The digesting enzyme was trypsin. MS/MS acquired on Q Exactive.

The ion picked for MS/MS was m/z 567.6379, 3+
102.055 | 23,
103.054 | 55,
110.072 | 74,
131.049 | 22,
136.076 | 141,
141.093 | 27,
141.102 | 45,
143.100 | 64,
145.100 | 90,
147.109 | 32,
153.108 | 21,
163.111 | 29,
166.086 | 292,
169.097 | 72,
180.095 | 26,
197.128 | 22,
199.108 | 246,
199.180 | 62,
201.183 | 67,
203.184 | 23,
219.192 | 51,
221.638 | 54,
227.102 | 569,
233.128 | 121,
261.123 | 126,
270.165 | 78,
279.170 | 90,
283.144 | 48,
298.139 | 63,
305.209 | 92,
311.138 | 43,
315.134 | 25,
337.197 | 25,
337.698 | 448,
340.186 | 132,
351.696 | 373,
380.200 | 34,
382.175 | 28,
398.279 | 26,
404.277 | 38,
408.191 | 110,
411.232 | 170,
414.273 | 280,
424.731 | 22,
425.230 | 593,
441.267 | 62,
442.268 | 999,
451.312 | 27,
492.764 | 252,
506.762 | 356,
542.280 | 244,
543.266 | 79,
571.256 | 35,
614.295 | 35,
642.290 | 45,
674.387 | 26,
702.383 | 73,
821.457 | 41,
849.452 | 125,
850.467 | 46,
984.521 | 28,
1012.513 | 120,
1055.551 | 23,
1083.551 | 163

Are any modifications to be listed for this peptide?
Yes. To report: an iTRAQ 8-plex tag on the N-terminus.

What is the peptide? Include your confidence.
[iTRAQ8plex]-HPYFYAPELLF [confident, 99%]

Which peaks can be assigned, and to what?
166.086,y_1
279.170,y_2
442.268,b_1
221.638,b_1^2+
270.165,b_2^2+
702.383,b_3
351.696,b_3^2+
849.452,b_4
425.230,b_4^2+
1012.513,b_5
506.762,b_5^2+
1083.551,b_6
542.280,b_6^2+
414.273,a_1
674.387,a_3
821.457,a_4
984.521,a_5
1055.551,a_6
141.102,int(AP-CO)
169.097,int(AP)
199.108,int(PE-CO)
227.102,int(PE)
233.128,int(PY-CO)
261.123,int(PY)
283.144,int(YF-CO)
298.139,int(APE)
311.138,int(YF)
340.186,int(PEL)
382.175,int(FYA)
408.191,int(PYF)
571.256,int(PYFY)
642.290,int(PYFYA)
102.055,immonium E
110.072,immonium H
136.076,immonium Y
305.209,intact tag